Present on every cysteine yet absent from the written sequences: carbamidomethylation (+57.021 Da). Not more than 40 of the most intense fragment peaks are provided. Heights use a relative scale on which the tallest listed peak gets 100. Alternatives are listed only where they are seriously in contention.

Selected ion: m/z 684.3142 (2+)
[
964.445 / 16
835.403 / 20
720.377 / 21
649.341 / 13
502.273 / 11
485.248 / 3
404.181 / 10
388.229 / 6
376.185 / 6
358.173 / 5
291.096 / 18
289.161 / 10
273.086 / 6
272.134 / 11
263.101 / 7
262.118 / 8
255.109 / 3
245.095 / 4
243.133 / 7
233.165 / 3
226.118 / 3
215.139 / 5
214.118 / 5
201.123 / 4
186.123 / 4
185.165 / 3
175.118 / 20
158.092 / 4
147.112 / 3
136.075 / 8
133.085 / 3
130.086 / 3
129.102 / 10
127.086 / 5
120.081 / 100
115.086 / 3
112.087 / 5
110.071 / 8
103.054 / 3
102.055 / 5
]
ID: (+27.99)-DFLEDAFNVNR 85%; or something else 15%
Modified residues: formylation on the N-terminus; Formula: C60H86N16O21; Matched intensity: 82%; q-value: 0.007; Measured neutral mass: 1366.614 Da
Marked peaks: 102.055 imm(E), 112.087 imm(R-NH3), 120.081 imm(F), 158.092 y1-NH3, 175.118 y1, 186.123 internal NV-CO, 214.118 internal NV, 215.139 internal LE-CO, 243.133 internal LE, 262.118 internal FN, 263.101 a2, 272.134 y2-NH3, 273.086 b2-H2O, 289.161 y2, 291.096 b2, 376.185 a3, 388.229 y3, 404.181 b3, 485.248 y4-NH3, 502.273 y4, 649.341 y5, 720.377 y6, 835.403 y7, 964.445 y8

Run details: Proteolytic enzyme: trypsin. Fragmented by HCD.